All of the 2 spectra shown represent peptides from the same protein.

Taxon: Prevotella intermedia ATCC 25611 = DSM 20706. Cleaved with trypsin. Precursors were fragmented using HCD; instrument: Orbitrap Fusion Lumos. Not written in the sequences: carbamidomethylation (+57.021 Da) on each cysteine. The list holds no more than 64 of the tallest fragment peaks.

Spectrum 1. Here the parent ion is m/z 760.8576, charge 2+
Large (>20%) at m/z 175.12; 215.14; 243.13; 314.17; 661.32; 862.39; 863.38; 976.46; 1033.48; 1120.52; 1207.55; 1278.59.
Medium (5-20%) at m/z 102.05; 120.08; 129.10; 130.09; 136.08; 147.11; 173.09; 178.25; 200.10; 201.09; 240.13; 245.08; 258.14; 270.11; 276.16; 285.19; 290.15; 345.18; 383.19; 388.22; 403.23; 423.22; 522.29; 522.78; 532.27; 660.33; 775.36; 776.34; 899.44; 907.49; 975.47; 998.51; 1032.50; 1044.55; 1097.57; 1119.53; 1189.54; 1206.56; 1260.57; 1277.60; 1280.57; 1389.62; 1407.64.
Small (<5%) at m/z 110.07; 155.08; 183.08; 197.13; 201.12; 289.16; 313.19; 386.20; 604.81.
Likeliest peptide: IEASSGLSDEEIN(deam)R (probable)
Annotated peaks:
m/z 102.05: imm. E
m/z 173.09: internal EA-CO
m/z 175.12: y1
m/z 183.08: internal EA-H2O
m/z 201.09: internal EA
m/z 201.12: internal LS
m/z 215.14: a2
m/z 240.13: internal SGL-H2O
m/z 243.13: b2
m/z 245.08: internal DE
m/z 258.14: internal SGL
m/z 290.15: y2
m/z 314.17: b3
m/z 345.18: internal SSGL
m/z 383.19: b4-H2O
m/z 386.20: y3-NH3
m/z 403.23: y3
m/z 532.27: y4
m/z 661.32: y5
m/z 776.34: y6
m/z 863.38: y7
m/z 976.46: y8
m/z 1033.48: y9
m/z 1120.52: y10
m/z 1189.54: y11-H2O
m/z 1207.55: y11
m/z 1260.57: y12-H2O
m/z 1278.59: y12
m/z 1389.62: y13-H2O
m/z 1407.64: y13

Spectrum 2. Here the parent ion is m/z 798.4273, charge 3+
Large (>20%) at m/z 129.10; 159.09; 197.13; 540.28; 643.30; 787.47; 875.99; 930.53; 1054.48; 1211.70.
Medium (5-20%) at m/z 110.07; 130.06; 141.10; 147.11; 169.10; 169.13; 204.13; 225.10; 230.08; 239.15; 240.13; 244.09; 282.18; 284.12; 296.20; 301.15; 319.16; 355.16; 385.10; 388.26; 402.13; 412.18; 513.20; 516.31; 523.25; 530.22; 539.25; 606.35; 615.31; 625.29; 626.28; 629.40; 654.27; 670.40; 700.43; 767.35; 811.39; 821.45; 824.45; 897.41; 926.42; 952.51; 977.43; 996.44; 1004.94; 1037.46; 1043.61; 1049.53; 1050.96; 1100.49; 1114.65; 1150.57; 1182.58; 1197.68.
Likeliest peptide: DNGDKIPADQKPAIE(me)SALQQLK (probable)
Annotated peaks:
m/z 129.10: y1-H2O
m/z 141.10: internal PA-CO
m/z 147.11: y1
m/z 169.10: internal PA
m/z 230.08: b2
m/z 244.09: internal DQ
m/z 282.18: internal IPA
m/z 284.12: internal PAD
m/z 301.15: internal GDK
m/z 385.10: b4-NH3
m/z 388.26: y3
m/z 402.13: b4
m/z 412.18: internal PADQ
m/z 513.20: b5-NH3
m/z 516.31: y4
m/z 530.22: b5
m/z 540.28: internal PADQK
m/z 606.35: y11++
m/z 615.31: a6
m/z 625.29: b6-H2O
m/z 626.28: b6-NH3
m/z 629.40: y5
m/z 643.30: b6
m/z 670.40: y12++
m/z 700.43: y6
m/z 787.47: y7
m/z 811.39: b8
m/z 875.99: y16++
m/z 926.42: b9
m/z 930.53: y8
m/z 1037.46: b10-NH3
m/z 1043.61: y9
m/z 1054.48: b10
m/z 1114.65: y10
m/z 1182.58: b11
m/z 1211.70: y11

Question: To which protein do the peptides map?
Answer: Chaperone protein DnaK (dnaK, A0A2G8I9B2).

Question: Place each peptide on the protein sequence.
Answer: IEASSGLSDEEINR (496-509), DNGDKIPADQKPAIESALQQLK (547-568).

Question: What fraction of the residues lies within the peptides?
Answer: Coverage: 36 of 633 residues, 6%.